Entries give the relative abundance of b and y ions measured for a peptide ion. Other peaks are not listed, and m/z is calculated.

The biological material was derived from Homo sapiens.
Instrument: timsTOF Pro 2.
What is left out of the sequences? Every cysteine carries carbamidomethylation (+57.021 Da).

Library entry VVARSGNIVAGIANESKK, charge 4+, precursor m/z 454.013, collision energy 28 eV
[275.208,16.6] <y2>|[342.693,17.5] <b7(2+)>|
[362.240,13.2] <y3>|[395.227,18.6] <y7(2+)>|
[399.235,21.5] <b8(2+)>|[423.738,21.1] <y8(2+)>|
[448.769,17.7] <b9(2+)>|[459.256,26.2] <y9(2+)>|
[491.282,8.5] <y4>|[570.336,13.2] <b6>|
[605.325,46.7] <y5>|[676.362,60.6] <y6>|
[684.379,100.0] <b7>|[789.446,7.5] <y7>|
[797.463,64.0] <b8>|[846.468,43.9] <y8>|
[896.531,15.1] <b9>|[917.505,31.1] <y9>|
[1016.573,26.0] <y10>|[1024.590,20.5] <b11>

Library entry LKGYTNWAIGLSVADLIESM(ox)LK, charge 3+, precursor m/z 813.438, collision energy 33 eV
[407.232,70.4] <y3>|[482.755,65.2] <y8(2+)>|
[494.264,56.3] <y4>|[518.273,88.1] <y9(2+)>|
[524.285,97.0] <b9(2+)>|[567.807,90.4] <y10(2+)>|
[611.323,83.7] <y11(2+)>|[623.307,65.2] <y5>|
[652.854,74.8] <b12(2+)>|[696.376,70.4] <y13(2+)>|
[702.388,86.7] <b13(2+)>|[736.391,43.7] <y6>|
[795.420,96.3] <b15(2+)>|[849.475,53.3] <y7>|
[851.962,78.5] <b16(2+)>|[881.476,48.1] <y16(2+)>|
[908.504,73.3] <b17(2+)>|[934.478,48.1] <b8>|
[964.502,100.0] <y8>|[973.025,65.9] <b18(2+)>|
[1035.539,53.3] <y9>|[1047.562,39.3] <b9>|
[1134.608,52.6] <y10>|[1304.700,44.4] <b12>|
[1403.768,33.3] <b13>

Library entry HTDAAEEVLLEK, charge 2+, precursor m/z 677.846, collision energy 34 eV
[276.155,73.1] <y2>|[389.239,91.6] <y3>|
[425.178,38.6] <b4>|[496.215,66.4] <b5>|
[502.324,66.4] <y4>|[754.300,70.6] <b7>|
[853.369,68.1] <b8>|[859.477,47.1] <y7>|
[930.514,50.4] <y8>|[966.453,100.0] <b9>|
[1001.551,55.5] <y9>|[1079.537,64.7] <b10>|
[1116.578,62.2] <y10>|[1208.579,53.8] <b11>|
[1217.626,44.5] <y11>

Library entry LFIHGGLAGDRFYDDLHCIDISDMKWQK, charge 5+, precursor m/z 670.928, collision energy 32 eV
[261.160,36.5] <b2>|[360.697,36.9] <y5(2+)>|
[418.210,30.9] <y6(2+)>|[461.251,48.1] <y3>|
[491.261,22.7] <b10(2+)>|[511.303,51.1] <b4>|
[568.324,39.1] <b5>|[569.312,20.6] <b11(2+)>|
[589.346,77.7] <y4>|[632.324,66.5] <y10(2+)>|
[712.339,76.0] <y11(2+)>|[720.386,31.3] <y5>|
[781.891,51.5] <b14(2+)>|[835.413,100.0] <y6>|
[839.405,39.9] <b15(2+)>|[895.947,33.9] <b16(2+)>|
[922.445,47.6] <y7>|[981.515,37.8] <b10>|
[1035.529,19.7] <y8>|[1150.556,20.6] <y9>|
[1263.640,35.2] <y10>

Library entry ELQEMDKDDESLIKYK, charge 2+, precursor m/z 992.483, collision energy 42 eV
[438.271,77.2] <y3>|[874.398,75.4] <b7>|
[880.514,100.0] <y7>|[989.424,62.3] <b8>|
[995.541,94.7] <y8>|[1238.663,48.2] <y10>|
[1353.690,51.8] <y11>